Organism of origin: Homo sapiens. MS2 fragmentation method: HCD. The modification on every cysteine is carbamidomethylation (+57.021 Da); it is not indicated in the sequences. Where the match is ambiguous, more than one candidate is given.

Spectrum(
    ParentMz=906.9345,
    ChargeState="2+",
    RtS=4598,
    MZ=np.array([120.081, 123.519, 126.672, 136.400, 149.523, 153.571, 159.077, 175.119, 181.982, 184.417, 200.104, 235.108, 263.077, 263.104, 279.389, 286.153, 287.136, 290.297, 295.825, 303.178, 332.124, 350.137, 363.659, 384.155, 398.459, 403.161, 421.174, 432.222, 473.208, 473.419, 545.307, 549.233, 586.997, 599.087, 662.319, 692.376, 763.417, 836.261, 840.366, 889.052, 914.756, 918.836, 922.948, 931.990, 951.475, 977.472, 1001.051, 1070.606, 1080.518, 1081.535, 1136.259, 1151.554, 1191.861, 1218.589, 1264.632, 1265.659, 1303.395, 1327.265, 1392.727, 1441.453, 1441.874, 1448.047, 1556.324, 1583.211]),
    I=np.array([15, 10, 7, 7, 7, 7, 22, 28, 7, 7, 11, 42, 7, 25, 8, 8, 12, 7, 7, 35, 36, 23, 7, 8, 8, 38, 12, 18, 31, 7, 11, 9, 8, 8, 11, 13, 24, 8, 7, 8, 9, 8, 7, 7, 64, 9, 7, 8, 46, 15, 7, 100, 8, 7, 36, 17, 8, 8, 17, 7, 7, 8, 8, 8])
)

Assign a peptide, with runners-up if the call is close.
1) DFSAQIAEGMAFIEQR, high

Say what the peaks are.
1151.554 y10+, 951.475 y8+, 1080.518 y9+, 235.108 a2+, 403.161 b4-H2O+, 332.124 b3-H2O+, 1264.632 y11+, 303.178 y2+, 175.119 y1+, 263.104 b2+, 763.417 y6+, 350.137 b3+, 159.077 int SA, 432.222 y3+, 120.081 F immonium, 692.376 y5+, 287.136 int SAQ, 421.174 b4+, 662.319 b6+, 545.307 y4+, 200.104 int AQ, 549.233 b5+, 286.153 y2-NH3+

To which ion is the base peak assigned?
m/z 1151.554: y10+, the last 10 residues (AEGMAFIEQR), charge 1+.

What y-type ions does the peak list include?
y1, y2, y3, y4, y5, y6, y8, y9, y10 and y11.

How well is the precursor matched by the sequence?
Compared with the calculated m/z (906.9329), the error amounts to +1.8 ppm.